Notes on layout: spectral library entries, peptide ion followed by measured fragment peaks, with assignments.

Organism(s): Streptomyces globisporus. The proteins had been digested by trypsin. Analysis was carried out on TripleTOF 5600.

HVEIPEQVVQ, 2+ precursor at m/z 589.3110
72.079 15 imm(V)
84.044 8 imm(E-H2O)
84.049 7
86.097 26 imm(L/I)
86.103 9
110.073 29 imm(H)
130.051 36 y1-NH3
133.076 11
143.160 27
147.078 93 y1
201.137 21
203.107 7
209.142 10 a2
215.138 25
215.147 13
227.104 13 internal PE
237.136 21 b2
243.129 16
246.143 43 y2
246.151 25
246.160 13
257.200 13
348.159 15
348.172 28 b3-H2O
353.186 10 b6^2+
355.158 10
355.168 26
361.704 10
366.179 28 b3
417.210 25 b7^2+
451.262 11
479.258 75 b4
553.288 10
576.310 9 b5
583.304 19
641.326 22
641.339 15
690.377 9
705.855 26
745.350 8
762.381 13
762.398 19
805.403 8
815.375 7
819.387 10
833.402 68
833.423 64 b7
833.448 31
904.503 10
932.440 22
932.468 66
932.490 100 b8
932.537 11
1031.502 20
1031.527 12
1031.558 37 b9
1031.584 35
1181.585 7
1392.709 8
1409.672 44
1409.709 31
1409.742 16
1409.791 10
1443.713 7
Reliability: 99%

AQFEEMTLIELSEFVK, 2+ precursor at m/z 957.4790
84.082 26
86.099 97 imm(L/I)
89.073 18
110.073 37
120.082 81 imm(F)
129.105 48
136.077 33
147.109 15 y1
155.083 25
183.079 35 b2-NH3
185.099 16
200.105 100 b2
203.111 13
243.151 13
249.132 13
256.140 16
259.105 19
277.119 35
284.133 14
345.216 19
347.165 24 b3
349.237 22
393.245 20 y3
406.159 17 internal FEE
406.177 17
429.209 22
441.206 22
443.190 13
455.268 15
565.280 16
596.281 14
605.248 14 b5
609.316 20 y5
609.336 14
625.340 15
722.389 21
722.407 14 y6
722.425 21
851.431 19
851.445 17 y7
887.437 14
896.430 14
933.470 13
946.504 13 y8-H2O
964.532 28 y8
979.548 17
1038.518 15
1055.533 14
1119.443 14
1121.602 14
1178.637 22
1178.662 35 y10
1190.552 15
1211.505 19
1274.629 16
1309.693 26 y11
1309.732 22
1409.638 16
1438.766 16 y12
1438.795 13
1581.808 13
1800.021 13
1913.029 21
2554.287 44
Reliability: 99%

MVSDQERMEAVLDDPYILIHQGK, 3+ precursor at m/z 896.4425
70.066 21 imm(P)
72.083 27 imm(V)
86.098 100 imm(L/I)
101.072 24 imm(Q)
104.053 55 imm(M)
110.071 39 imm(H)
120.081 19
136.077 93 imm(Y)
147.118 15
167.082 18
167.157 28
186.086 34 internal QG
203.123 90 a2
231.124 25
233.129 36
257.194 23
261.119 29
266.126 28 internal HQ
299.149 18
300.157 19 internal EAV
313.187 20
315.180 19
315.199 27
332.194 22 y3
344.150 22
374.206 21 internal PYI
469.237 38
469.255 71 y4
525.266 16
534.812 18 y9^2+
582.320 23
582.341 17 y5
672.321 20
695.415 39 y6
695.437 15
808.499 24 y7
846.393 19 b7
947.393 26
971.572 21 y8
1046.445 15
1062.490 28
1062.525 33
1068.590 37
1068.634 62 y9
1068.662 24
1106.422 27
1106.495 30
1177.510 50 b10
1248.556 24
1274.559 17
1276.559 48 b11
1276.592 28
1298.640 17
1298.710 16
1389.566 19
1389.603 25
1389.646 17 b12
1389.681 15
1404.685 17
1404.719 16
1791.151 62
1930.859 16
1931.905 23
2686.205 30
Reliability: 99%

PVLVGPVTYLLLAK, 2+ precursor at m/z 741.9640
70.067 16 imm(P)
86.099 23
120.081 5
129.103 7 y1-H2O
136.076 9 imm(Y)
147.116 6
155.083 9 internal GP
169.133 82 a2
175.119 6
185.166 10
197.128 100 b2
213.162 8
218.151 7 y2
226.160 8
254.150 6 internal VGP
277.157 5
280.164 6 internal PVT-H2O
298.174 5 internal PVT
310.211 72 b3
310.232 11
325.225 6
331.234 5 y3
353.212 4
378.200 5 internal TYL
381.283 12 a4
393.287 5
409.279 11 b4
409.294 8
438.296 4
438.307 4 a5
444.324 8 y4
461.254 4
466.301 7 b5
473.282 5
574.316 6
574.347 4
631.326 4
631.361 4
687.404 7 internal PVTYLL
687.423 4
720.447 4
726.417 4
730.423 4
744.397 7
744.426 4
744.440 4
815.460 4
821.490 5
821.539 5
839.491 4
843.476 5
857.521 5
928.538 5
1017.610 20
1017.655 14
1017.695 4
1074.639 49
1074.671 50
1173.675 9
1173.719 37 y11
1286.760 17
1286.796 15 y12
1286.831 28
1286.873 5
Reliability: 99%